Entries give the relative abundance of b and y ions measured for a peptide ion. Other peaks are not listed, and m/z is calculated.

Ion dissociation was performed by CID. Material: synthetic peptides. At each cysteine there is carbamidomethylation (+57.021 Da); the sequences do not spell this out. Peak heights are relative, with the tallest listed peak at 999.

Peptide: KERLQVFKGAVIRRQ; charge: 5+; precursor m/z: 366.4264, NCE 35
138.753 4 b3(3+)
147.076 19 y1
152.092 2 y2(2+)
176.448 1 b4(3+)
191.459 5 y4(3+)
207.627 4 b3(2+)
219.134 9 b5(3+)
224.482 8 y5(3+)
230.143 4 y3(2+)
248.161 38 y6(3+)
252.157 7 b6(3+)
258.145 15 b2
264.169 15 b4(2+)
267.168 150 y7(3+)
286.685 94 y4(2+)
301.180 10 b7(3+)
303.178 15 y2
309.866 62 y8(3+)
328.198 48 b5(2+)
336.219 541 y5(2+)
343.878 39 b8(3+)
371.738 124 y6(2+)
377.732 34 b6(2+)
386.565 7 b10(3+)
391.912 67 y10(3+)
400.248 999 y7(2+)
414.246 19 b3
419.587 14 b11(3+)
434.598 35 y11(3+)
451.266 76 b7(2+)
457.282 5 b12(3+)
459.279 3 y3
464.296 188 y8(2+)
472.293 24 y12(3+)
509.316 9 b13(3+)
515.314 84 b8(2+)
524.327 3 y13(3+)
527.330 20 b4
537.830 51 y9(2+)
561.349 2 b14(3+)
567.341 4 y14(3+)
572.363 1 y4
579.343 2 b10(2+)
587.364 17 y10(2+)
651.394 1 y11(2+)
655.389 3 b5
685.419 1 b12(2+)
754.457 3 b6
785.986 1 y13(2+)
799.490 1 y7
901.525 1 b7

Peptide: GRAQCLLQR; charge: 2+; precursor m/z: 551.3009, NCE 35
175.119 341 y1
207.116 3 b4(2+)
214.130 102 b2
265.176 10 y4(2+)
285.167 112 b3
287.132 23 b5(2+)
303.178 175 y2
343.674 88 b6(2+)
345.192 17 y5(2+)
400.216 167 b7(2+)
409.221 41 y6(2+)
413.226 130 b4
416.262 304 y3
444.740 59 y7(2+)
522.790 124 y8(2+)
529.346 649 y4
573.256 149 b5
686.340 429 b6
689.376 591 y5
799.424 855 b7
817.435 320 y6
888.472 914 y7
927.483 999 b8
1044.573 5 y8

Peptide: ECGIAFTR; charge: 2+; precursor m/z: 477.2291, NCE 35
175.119 23 y1
276.167 268 y2
290.081 43 b2
304.182 4 y5(2+)
332.692 6 y6(2+)
347.102 9 b3
412.708 18 y7(2+)
423.235 387 y3
460.186 93 b4
494.272 999 y4
531.223 17 b5
607.356 42 y5
664.378 207 y6
678.292 106 b6
779.339 4 b7

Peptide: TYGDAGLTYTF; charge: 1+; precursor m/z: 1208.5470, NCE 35
430.197 43 y3
437.167 66 b4
508.204 41 b5
531.245 40 y4
565.225 42 b6
644.329 65 y5
678.309 607 b7
701.350 200 y6
772.388 175 y7
779.357 643 b8
887.415 41 y8
942.420 999 b9
944.436 306 y9
1043.468 806 b10
1107.499 23 y10

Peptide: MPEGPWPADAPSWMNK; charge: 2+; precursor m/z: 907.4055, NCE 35
261.156 13 y2
358.143 82 b3
392.196 64 y3
415.165 45 b4
510.234 8 y9(2+)
512.217 13 b5
558.761 23 y10(2+)
578.276 49 y4
651.800 11 y11(2+)
665.308 29 y5
698.297 309 b6
700.327 61 y12(2+)
728.838 85 y13(2+)
762.360 354 y6
793.359 53 y14(2+)
795.349 24 b7
833.397 658 y7
841.885 429 y15(2+)
866.387 116 b8
948.424 124 y8
981.413 517 b9
1019.461 54 y9
1052.451 187 b10
1116.514 999 y10
1149.503 7 b11
1236.535 50 b12
1302.594 47 y11
1399.646 140 y12
1422.615 82 b13
1456.668 147 y13
1553.655 77 b14
1585.710 41 y14
1667.698 31 b15
1682.763 7 y15

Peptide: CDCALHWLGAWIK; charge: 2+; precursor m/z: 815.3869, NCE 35
260.197 56 y2
276.065 59 b2
344.213 30 y6(2+)
379.141 4 b6(2+)
436.096 125 b3
437.253 27 y7(2+)
446.276 176 y3
472.181 26 b7(2+)
505.782 51 y8(2+)
507.133 118 b4
517.313 70 y4
557.234 23 b9(2+)
562.324 60 y9(2+)
574.335 502 y5
592.752 78 b10(2+)
620.217 141 b5
677.858 945 y11(2+)
685.792 206 b11(2+)
687.419 394 y6
735.372 134 y12(2+)
742.334 155 b12(2+)
757.276 518 b6
873.498 774 y7
943.355 349 b7
1010.557 999 y8
1056.439 397 b8
1113.460 122 b9
1123.641 347 y9
1184.498 417 b10
1194.678 148 y10
1354.709 90 y11
1370.577 297 b11
1469.736 6 y12
1483.661 257 b12

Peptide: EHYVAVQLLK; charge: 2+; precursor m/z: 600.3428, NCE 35
260.197 37 y2
267.109 258 b2
336.226 1 y6(2+)
350.177 2 b6(2+)
373.281 66 y3
414.206 9 b7(2+)
430.172 272 b3
467.292 4 y8(2+)
470.748 21 b8(2+)
501.340 223 y4
527.290 7 b9(2+)
529.241 90 b4
535.821 207 y9(2+)
671.445 654 y6
699.346 50 b6
770.513 549 y7
827.405 33 b7
933.577 999 y8
940.489 52 b8
1053.573 86 b9

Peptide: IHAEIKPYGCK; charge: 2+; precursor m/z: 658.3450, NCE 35
251.150 999 b2
282.661 6 b5(2+)
307.143 43 y2
312.644 3 y5(2+)
322.187 335 b3
364.165 63 y3
395.235 17 b7(2+)
433.234 57 y7(2+)
451.230 432 b4
505.277 61 b9(2+)
527.228 226 y4
564.314 486 b5
601.803 292 y10(2+)
624.281 571 y5
692.409 116 b6
752.376 316 y6
789.462 27 b7
865.460 282 y7
952.525 35 b8
994.503 210 y8
1009.547 24 b9
1065.540 637 y9
1169.577 13 b10
1202.599 6 y10

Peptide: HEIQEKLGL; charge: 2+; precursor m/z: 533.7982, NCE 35
189.123 48 y2
254.629 6 b4(2+)
267.109 646 b2
280.176 2 y5(2+)
302.207 93 y3
319.151 3 b5(2+)
344.205 27 y6(2+)
380.193 188 b3
383.198 53 b6(2+)
400.747 6 y7(2+)
439.740 999 b7(2+)
465.269 9 y8(2+)
468.251 373 b8(2+)
508.251 189 b4
559.345 125 y5
637.294 344 b5
687.404 198 y6
765.389 430 b6
800.488 919 y7
878.473 32 b7
929.530 281 y8
935.495 21 b8